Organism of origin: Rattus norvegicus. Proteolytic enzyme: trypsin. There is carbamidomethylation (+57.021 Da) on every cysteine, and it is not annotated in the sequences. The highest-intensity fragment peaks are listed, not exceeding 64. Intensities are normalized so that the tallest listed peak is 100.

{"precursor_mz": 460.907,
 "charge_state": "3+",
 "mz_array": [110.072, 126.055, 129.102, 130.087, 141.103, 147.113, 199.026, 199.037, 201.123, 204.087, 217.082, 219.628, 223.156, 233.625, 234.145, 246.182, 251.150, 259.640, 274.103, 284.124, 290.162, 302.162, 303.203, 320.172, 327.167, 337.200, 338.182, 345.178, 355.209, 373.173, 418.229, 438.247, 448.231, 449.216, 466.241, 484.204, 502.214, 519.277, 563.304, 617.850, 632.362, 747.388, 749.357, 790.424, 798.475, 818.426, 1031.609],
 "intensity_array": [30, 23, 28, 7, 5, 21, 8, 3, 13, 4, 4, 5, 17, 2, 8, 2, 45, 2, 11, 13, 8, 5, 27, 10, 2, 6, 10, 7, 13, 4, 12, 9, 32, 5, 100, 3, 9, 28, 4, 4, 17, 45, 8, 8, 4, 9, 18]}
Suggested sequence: HLSQPADITDGVK
Chance of being right: 99%
PTMs: none; Monoisotopic mass: 1379.7045 Da; Explained intensity: 77%; Bonds covered: 11 of 12; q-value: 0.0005; Neutral mass: 1379.699 Da; Peptide ends: one end was not made by the enzyme
Ions assigned: {"b4": 466.241, "y7": 747.388, "b2": 251.150, "b4-H2O": 448.231, "imm. H": 110.072, "y1-H2O": 129.102, "y5": 519.277, "y3": 303.203, "y1": 147.113, "y6": 632.362, "a2": 223.156, "LS internal": 201.123, "PAD internal": 284.124, "y4": 418.229, "TDG internal": 274.103, "b3": 338.182, "b3-H2O": 320.172, "y8": 818.426, "a4": 438.247, "b7": 749.357, "y1-NH3": 130.087, "b4-NH3": 449.216, "TD internal": 217.082, "TDGV internal": 373.173, "b4²⁺": 233.625, "y2": 246.182}